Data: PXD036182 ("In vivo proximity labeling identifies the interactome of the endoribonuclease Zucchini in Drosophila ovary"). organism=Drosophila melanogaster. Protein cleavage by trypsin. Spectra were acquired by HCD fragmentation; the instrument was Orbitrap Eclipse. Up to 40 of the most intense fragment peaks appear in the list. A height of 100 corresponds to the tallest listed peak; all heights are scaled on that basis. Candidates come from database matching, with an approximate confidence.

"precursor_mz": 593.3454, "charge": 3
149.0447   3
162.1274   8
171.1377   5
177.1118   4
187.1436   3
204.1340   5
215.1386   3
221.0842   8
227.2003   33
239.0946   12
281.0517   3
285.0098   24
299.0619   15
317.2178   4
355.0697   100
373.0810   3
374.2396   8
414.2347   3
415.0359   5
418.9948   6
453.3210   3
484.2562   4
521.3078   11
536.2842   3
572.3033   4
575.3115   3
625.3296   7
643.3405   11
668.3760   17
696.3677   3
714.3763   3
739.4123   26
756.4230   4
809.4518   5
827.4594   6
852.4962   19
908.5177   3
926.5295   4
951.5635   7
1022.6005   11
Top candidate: LTATGQAIAVLAFFGLGK
Reliability: 99%
Formula: C84H136N20O22
Monoisotopic mass: 1777.0138 Da
Share of listed intensity explained: 39%
Backbone bonds with an ion: 12 of 17
Source protein: SP1173 (SP1173, Q9NGV3)
Location: 606-623
Marked peaks:
187.1436 → a2
204.1340 → y2
215.1386 → b2
317.2178 → y3
374.2396 → y4
521.3078 → y5
572.3033 → b6
625.3296 → b7-H2O
643.3405 → b7
668.3760 → y6
739.4123 → y7
756.4230 → b8
809.4518 → b9-H2O
827.4594 → b9
852.4962 → y8
908.5177 → b10-H2O
926.5295 → b10
951.5635 → y9
1022.6005 → y10